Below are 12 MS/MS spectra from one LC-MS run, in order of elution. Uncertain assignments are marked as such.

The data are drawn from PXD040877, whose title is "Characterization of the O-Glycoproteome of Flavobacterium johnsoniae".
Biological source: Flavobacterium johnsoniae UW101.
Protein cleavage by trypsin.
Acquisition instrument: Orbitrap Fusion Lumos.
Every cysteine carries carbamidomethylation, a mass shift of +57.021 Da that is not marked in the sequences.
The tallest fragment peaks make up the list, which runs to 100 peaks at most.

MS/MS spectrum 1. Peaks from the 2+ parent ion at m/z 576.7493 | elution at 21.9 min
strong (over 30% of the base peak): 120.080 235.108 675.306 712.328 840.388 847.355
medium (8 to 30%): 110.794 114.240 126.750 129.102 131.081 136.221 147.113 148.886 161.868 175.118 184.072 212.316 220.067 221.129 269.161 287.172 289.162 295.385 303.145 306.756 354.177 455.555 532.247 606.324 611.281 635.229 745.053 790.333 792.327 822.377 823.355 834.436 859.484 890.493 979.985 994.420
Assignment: no confident match
Precursor neutral mass: 1151.484 Da

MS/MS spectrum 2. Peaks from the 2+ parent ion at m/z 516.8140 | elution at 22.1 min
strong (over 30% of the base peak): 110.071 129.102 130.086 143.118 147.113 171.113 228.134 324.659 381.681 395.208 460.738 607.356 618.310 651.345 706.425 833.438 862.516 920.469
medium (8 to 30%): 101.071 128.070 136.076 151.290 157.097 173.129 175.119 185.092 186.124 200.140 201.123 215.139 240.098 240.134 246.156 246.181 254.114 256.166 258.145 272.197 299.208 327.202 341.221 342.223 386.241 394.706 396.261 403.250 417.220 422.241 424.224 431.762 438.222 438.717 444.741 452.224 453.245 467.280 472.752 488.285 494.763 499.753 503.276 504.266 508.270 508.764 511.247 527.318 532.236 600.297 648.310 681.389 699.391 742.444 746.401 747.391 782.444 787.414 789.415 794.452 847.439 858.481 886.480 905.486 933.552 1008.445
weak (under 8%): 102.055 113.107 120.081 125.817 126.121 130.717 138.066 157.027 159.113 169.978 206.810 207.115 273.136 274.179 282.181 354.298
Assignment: no reliable match
Precursor neutral mass: 1031.613 Da

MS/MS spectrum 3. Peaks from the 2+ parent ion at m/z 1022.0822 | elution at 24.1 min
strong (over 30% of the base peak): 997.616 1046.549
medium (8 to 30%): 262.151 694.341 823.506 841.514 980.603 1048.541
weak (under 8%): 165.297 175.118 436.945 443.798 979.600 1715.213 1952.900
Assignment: no confident match
Precursor neutral mass: 2042.150 Da

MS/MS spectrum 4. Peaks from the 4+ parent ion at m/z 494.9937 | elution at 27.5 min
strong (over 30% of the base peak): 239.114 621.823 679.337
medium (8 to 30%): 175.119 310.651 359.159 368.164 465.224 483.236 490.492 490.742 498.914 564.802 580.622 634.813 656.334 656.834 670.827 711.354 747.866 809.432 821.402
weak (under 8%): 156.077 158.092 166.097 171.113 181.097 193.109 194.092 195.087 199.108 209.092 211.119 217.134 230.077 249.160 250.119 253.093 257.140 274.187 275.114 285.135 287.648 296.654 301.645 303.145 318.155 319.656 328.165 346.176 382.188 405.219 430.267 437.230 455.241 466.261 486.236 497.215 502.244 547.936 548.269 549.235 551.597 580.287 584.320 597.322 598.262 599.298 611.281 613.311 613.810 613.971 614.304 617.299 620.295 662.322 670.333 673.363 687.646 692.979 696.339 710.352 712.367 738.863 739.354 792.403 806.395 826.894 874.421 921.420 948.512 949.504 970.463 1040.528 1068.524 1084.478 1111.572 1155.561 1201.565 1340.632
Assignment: not identified
Precursor neutral mass: 1975.946 Da

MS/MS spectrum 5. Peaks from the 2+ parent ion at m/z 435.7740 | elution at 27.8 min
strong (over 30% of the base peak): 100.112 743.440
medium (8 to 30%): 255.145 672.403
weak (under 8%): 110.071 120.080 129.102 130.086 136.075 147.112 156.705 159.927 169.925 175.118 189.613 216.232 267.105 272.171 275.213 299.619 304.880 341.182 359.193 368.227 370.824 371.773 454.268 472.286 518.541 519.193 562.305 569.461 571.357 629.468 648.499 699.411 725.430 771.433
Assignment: unknown
Precursor neutral mass: 869.533 Da

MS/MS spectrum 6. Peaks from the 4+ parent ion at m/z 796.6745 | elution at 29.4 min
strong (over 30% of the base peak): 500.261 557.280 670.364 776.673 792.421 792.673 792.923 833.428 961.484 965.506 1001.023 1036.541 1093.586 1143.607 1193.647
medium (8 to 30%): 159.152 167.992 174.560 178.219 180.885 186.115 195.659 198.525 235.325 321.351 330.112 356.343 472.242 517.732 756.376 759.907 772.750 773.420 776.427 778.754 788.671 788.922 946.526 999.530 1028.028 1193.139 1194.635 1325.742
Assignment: no peptide assigned
Precursor neutral mass: 3182.669 Da

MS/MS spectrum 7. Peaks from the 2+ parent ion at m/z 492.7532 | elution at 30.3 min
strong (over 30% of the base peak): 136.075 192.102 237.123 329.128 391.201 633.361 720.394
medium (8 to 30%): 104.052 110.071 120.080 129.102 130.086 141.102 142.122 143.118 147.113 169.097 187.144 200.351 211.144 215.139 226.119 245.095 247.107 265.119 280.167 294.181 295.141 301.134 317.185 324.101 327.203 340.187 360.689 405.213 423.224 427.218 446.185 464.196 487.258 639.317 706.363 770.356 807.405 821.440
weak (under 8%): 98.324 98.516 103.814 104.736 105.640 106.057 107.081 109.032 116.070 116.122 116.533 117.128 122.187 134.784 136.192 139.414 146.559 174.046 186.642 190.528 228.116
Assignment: YTSPIEFK (0.85)
Mods: none
Explained intensity: 46%
Precursor neutral mass: 983.492 Da
Explained peaks: 120.08: immonium F; 129.10: y1-H2O; 130.09: y1-NH3; 136.08: immonium Y; 147.11: y1; 237.12: a2; 247.11: b2-H2O; 265.12: b2; 294.18: y2; 317.19: y5++; 340.19: internal PIE; 405.21: y3-H2O; 423.22: y3; 427.22: internal SPIE; 487.26: internal PIEF; 633.36: y5; 720.39: y6; 821.44: y7

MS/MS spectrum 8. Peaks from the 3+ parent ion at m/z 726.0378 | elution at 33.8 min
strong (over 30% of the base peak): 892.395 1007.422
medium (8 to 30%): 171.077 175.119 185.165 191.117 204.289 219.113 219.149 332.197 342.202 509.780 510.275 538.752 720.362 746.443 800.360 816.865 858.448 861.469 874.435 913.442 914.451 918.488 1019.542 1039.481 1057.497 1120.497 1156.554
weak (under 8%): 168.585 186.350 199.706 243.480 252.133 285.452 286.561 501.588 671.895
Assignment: unidentified
Precursor neutral mass: 2175.092 Da

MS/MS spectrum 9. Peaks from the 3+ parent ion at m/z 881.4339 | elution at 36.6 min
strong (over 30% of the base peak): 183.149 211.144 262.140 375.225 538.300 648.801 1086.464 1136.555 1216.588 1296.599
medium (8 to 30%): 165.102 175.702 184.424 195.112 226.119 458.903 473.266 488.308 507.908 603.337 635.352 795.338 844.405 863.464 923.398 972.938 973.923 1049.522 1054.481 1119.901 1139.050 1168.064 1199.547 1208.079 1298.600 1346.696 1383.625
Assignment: no confident match
Precursor neutral mass: 2641.280 Da

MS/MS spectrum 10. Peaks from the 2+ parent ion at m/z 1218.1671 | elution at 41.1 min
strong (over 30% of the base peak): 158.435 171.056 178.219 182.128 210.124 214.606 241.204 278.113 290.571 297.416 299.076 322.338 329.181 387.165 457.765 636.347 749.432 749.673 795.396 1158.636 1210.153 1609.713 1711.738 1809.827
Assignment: no reliable match
Precursor neutral mass: 2434.320 Da

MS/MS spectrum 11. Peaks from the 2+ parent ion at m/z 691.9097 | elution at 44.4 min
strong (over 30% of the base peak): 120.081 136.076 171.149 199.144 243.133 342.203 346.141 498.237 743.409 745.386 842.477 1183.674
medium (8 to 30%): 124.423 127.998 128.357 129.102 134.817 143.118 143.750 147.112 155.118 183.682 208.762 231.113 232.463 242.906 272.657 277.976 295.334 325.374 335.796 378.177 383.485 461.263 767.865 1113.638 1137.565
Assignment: none found
Precursor neutral mass: 1381.805 Da

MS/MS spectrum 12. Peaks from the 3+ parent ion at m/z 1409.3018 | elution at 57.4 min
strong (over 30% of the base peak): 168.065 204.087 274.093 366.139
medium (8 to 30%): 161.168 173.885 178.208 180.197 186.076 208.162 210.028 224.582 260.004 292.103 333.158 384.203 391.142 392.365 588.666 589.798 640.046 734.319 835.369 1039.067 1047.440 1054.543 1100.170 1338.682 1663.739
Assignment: no confident match
Precursor neutral mass: 4224.884 Da